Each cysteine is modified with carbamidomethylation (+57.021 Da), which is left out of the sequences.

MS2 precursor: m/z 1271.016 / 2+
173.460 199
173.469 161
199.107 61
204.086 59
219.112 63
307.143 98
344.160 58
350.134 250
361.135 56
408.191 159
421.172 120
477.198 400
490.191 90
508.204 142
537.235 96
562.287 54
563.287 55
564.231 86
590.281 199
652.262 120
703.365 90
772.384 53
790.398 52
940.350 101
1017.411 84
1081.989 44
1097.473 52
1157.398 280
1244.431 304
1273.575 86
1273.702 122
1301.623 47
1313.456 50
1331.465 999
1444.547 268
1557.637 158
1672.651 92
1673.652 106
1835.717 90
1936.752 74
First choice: SDFASPTYDLISSGCCQDETCK
ID confidence: 99%
Could also be: none
Mods: only the fixed ones
Molecular formula: C103H157N27O42S3
Calculated monoisotopic mass: 2540.0142 Da
Share of listed intensity explained: 80%
Bond coverage: 16 of 21
Cleavage: one end was not made by the enzyme
Assignments:
- y2, 307.143
- y3, 408.191
- y4, 537.235
- y5, 652.262
- y7, 940.350
- y9, 1157.398
- y10, 1244.431
- y11, 1331.465
- y12, 1444.547
- y13, 1557.637
- y14, 1672.651
- y15, 1835.717
- y16, 1936.752
- y17^2, 1017.411
- b3, 350.134
- b4, 421.172
- b5, 508.204
- b10, 1097.473
- y11-H2O, 1313.456
- b5-H2O, 490.191
- int PT, 199.107
- int FA, 219.112
- int PTYD, 477.198
- int PTYDL, 590.281
- int PTYDLI, 703.365
- y14+i, 1673.652

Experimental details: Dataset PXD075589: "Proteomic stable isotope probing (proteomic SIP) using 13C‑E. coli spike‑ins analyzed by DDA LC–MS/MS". Digestion protease: trypsin. The instrument was Orbitrap Fusion, and the fragmentation method was HCD.